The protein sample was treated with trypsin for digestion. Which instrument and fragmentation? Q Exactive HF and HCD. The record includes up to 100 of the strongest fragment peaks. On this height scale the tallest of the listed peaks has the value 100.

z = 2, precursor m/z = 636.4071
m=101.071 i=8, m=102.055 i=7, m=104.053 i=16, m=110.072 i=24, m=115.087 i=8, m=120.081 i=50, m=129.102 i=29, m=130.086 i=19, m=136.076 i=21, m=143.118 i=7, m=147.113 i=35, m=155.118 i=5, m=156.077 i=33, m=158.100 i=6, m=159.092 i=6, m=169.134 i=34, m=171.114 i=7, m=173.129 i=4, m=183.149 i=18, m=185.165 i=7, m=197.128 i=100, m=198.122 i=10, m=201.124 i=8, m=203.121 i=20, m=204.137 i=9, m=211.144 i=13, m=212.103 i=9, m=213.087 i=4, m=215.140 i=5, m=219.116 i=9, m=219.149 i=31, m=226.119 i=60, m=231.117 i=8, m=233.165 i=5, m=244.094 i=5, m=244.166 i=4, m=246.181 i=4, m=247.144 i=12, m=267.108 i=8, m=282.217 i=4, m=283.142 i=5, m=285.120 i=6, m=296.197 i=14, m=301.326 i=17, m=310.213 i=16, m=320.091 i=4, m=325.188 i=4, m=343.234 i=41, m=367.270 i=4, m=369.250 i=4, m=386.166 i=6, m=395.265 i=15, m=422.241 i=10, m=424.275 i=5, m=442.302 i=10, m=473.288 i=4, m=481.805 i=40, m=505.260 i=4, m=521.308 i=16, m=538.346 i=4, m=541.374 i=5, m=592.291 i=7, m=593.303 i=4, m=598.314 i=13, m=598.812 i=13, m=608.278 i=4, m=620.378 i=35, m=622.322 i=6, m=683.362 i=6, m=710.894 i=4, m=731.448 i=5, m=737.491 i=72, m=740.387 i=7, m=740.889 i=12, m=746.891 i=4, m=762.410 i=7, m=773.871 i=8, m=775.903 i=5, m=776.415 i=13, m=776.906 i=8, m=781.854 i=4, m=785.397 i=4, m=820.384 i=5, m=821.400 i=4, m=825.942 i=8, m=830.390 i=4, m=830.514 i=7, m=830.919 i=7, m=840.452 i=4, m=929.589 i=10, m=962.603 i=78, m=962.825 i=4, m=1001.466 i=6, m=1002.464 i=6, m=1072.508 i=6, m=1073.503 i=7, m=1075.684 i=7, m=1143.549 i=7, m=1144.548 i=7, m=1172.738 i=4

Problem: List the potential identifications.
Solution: VPIPQPVVVPVK (99%)

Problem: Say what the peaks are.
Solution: imm Q at 101.071, y1-H2O at 129.102, y1-NH3 at 130.086, y1 at 147.113, a2 at 169.134, b2 at 197.128, y2 at 246.181, a3 at 282.217, int PVV at 296.197, b3 at 310.213, int QPV at 325.188, y3 at 343.234, y7²⁺ at 369.250, int PVVV at 395.265, int PQPV at 422.241, y4 at 442.302, y9-NH3²⁺ at 473.288, y9²⁺ at 481.805, int PQPVV at 521.308, y10²⁺ at 538.346, y5 at 541.374, int PQPVVV at 620.378, b7 at 731.448, y7 at 737.491, b8 at 830.514, b9 at 929.589, y9 at 962.603, y10 at 1075.684, y11 at 1172.738
Likely co-fragmented peptide: MVIGM[Oxidation]DVAASEFYRDGK (3+), giving b2 at 231.117, y6 at 785.397, y8 at 1001.466, y9 at 1072.508, y10 at 1143.549